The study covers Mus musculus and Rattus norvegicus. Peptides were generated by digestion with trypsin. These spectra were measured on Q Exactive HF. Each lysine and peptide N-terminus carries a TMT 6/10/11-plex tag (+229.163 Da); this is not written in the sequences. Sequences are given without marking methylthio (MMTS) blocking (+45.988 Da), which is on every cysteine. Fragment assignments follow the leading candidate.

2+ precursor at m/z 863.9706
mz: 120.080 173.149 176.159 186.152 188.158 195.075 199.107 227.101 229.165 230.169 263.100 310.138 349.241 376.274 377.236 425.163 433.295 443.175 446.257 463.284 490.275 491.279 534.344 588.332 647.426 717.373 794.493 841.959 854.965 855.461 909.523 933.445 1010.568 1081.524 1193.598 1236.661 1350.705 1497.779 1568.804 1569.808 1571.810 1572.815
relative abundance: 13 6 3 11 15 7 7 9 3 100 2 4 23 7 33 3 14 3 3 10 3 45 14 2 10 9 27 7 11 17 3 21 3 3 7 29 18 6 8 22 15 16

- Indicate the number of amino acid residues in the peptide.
  11 amino acid residues.

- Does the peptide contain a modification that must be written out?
  No reportable modification.

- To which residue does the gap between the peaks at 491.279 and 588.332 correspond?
  Gap: 97.053 | Match: proline (P) | Residue mass: 97.053

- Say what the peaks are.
  376.274: y1 +K, 433.295: y2 +G, 534.344: y3 +T, 647.426: y4 +L, 794.493: y5 +F, 909.523: y6 +D, 1010.568: y7 +T, 1236.661: y9 +PE, 1350.705: y10 +N, 377.236: b1 +F, 491.279: b2 +N, 588.332: b3 +P, 717.373: b4 +E, 933.445: b6 +TD, 1193.598: b8 +FL, 446.257: y6-H2O^2+, 349.241: a1, 463.284: a2, 854.965: precursor-H2O^2+, 855.461: precursor-NH3^2+, 199.107: int(PE-CO), 227.101: int(PE), 263.100: int(DF), 443.175: int(PETD), 120.080: imm. F, 230.169: intact tag

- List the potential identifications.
  - FNPETDFLTGK	0.99

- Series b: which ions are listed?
  b1, b2, b3, b4, b6 and b8.

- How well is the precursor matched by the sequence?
  With a calculated m/z of 863.9744, the error comes to -4.4 ppm.

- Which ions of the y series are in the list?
  y1, y2, y3, y4, y5, y6, y7, y9 and y10.